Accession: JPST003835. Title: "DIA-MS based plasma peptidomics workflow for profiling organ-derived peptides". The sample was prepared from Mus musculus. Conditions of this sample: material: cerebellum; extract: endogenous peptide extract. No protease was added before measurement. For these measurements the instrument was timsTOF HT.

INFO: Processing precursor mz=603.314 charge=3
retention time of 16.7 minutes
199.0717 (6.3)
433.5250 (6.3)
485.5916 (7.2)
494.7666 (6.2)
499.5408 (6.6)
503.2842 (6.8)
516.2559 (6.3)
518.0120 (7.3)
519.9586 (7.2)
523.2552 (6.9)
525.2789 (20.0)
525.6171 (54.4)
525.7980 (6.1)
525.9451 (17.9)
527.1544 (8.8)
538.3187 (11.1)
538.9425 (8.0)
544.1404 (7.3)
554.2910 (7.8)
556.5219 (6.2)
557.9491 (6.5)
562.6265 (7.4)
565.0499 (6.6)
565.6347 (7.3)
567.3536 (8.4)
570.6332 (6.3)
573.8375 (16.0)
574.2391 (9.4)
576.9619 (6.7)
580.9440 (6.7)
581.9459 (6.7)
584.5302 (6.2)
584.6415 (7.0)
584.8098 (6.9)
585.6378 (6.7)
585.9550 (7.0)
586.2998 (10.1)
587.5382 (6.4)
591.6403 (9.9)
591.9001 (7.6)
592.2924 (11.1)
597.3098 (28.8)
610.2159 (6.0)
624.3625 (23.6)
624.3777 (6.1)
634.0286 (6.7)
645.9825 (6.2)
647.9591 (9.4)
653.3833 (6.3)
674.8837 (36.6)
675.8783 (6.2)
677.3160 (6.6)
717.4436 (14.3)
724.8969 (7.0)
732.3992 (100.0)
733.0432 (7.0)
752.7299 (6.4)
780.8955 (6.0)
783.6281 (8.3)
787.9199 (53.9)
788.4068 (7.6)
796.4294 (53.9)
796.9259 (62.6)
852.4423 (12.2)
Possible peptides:
#1 DTQDTTATEKGLRMLK, probability 90%
PTMs: none
Chemical formula: C74H130N22O28S
Bond coverage: 7 of 15
Protein match: Neurocan core protein (Ncan, P55066)
Location: 25-40
Protein's organism: Mus musculus
Observed mass: 1806.920 Da
Order taken from the database: D1-T2, T8-K10, G11-K16
Fragment assignments:
199.0717 (6.3) (b2-H2O)
433.5250 (6.3) (unassigned)
485.5916 (7.2) (unassigned)
494.7666 (6.2) (unassigned)
499.5408 (6.6) (unassigned)
503.2842 (6.8) (unassigned)
516.2559 (6.3) (unassigned)
518.0120 (7.3) (unassigned)
519.9586 (7.2) (unassigned)
523.2552 (6.9) (unassigned)
525.2789 (20.0) (unassigned)
525.6171 (54.4) (unassigned)
525.7980 (6.1) (unassigned)
525.9451 (17.9) (unassigned)
527.1544 (8.8) (unassigned)
538.3187 (11.1) (y9²⁺)
538.9425 (8.0) (unassigned)
544.1404 (7.3) (unassigned)
554.2910 (7.8) (unassigned)
556.5219 (6.2) (unassigned)
557.9491 (6.5) (unassigned)
562.6265 (7.4) (unassigned)
565.0499 (6.6) (unassigned)
565.6347 (7.3) (unassigned)
567.3536 (8.4) (unassigned)
570.6332 (6.3) (unassigned)
573.8375 (16.0) (y10²⁺)
574.2391 (9.4) (unassigned)
576.9619 (6.7) (unassigned)
580.9440 (6.7) (unassigned)
581.9459 (6.7) (unassigned)
584.5302 (6.2) (unassigned)
584.6415 (7.0) (unassigned)
584.8098 (6.9) (unassigned)
585.6378 (6.7) (unassigned)
585.9550 (7.0) (unassigned)
586.2998 (10.1) (unassigned)
587.5382 (6.4) (unassigned)
591.6403 (9.9) (unassigned)
591.9001 (7.6) (unassigned)
592.2924 (11.1) (unassigned)
597.3098 (28.8) (parent-H2O³⁺)
610.2159 (6.0) (unassigned)
624.3625 (23.6) (y11²⁺)
624.3777 (6.1) (unassigned)
634.0286 (6.7) (unassigned)
645.9825 (6.2) (unassigned)
647.9591 (9.4) (unassigned)
653.3833 (6.3) (unassigned)
674.8837 (36.6) (y12²⁺)
675.8783 (6.2) (unassigned)
677.3160 (6.6) (unassigned)
717.4436 (14.3) (y6)
724.8969 (7.0) (unassigned)
732.3992 (100.0) (y13²⁺)
733.0432 (7.0) (unassigned)
752.7299 (6.4) (unassigned)
780.8955 (6.0) (unassigned)
783.6281 (8.3) (unassigned)
787.9199 (53.9) (y14-NH3²⁺)
788.4068 (7.6) (unassigned)
796.4294 (53.9) (y14²⁺)
796.9259 (62.6) (y14²⁺ 13C)
852.4423 (12.2) (unassigned)